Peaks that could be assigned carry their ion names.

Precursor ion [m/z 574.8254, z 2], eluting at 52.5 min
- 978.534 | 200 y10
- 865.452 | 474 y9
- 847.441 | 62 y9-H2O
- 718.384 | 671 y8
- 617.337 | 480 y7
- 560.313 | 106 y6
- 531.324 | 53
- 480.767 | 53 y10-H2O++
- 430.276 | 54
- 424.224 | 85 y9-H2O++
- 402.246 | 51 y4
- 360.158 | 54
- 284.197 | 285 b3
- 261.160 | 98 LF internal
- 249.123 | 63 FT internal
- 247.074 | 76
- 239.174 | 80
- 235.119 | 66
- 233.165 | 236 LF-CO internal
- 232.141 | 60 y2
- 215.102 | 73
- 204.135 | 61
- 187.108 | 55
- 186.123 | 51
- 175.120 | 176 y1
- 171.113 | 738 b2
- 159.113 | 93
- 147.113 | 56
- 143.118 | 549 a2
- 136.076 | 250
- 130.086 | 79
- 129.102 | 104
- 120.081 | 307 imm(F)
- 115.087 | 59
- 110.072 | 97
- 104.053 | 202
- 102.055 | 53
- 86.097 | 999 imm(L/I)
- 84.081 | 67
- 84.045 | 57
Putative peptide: AVLFTGGTGIGR [99%]
Molecular formula: C51H85N15O15; Calculated mass: 1147.6350 Da; Intensity explained: 77%; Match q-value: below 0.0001; Protein's organism: Myxococcus xanthus

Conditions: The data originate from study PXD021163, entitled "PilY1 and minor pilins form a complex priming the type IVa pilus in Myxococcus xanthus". The sample material stems from Myxococcus xanthus DK 1622. Conditions of this sample: strain: DK1622 derivative. Protease for the digest: trypsin. For these measurements the instrument was Q Exactive.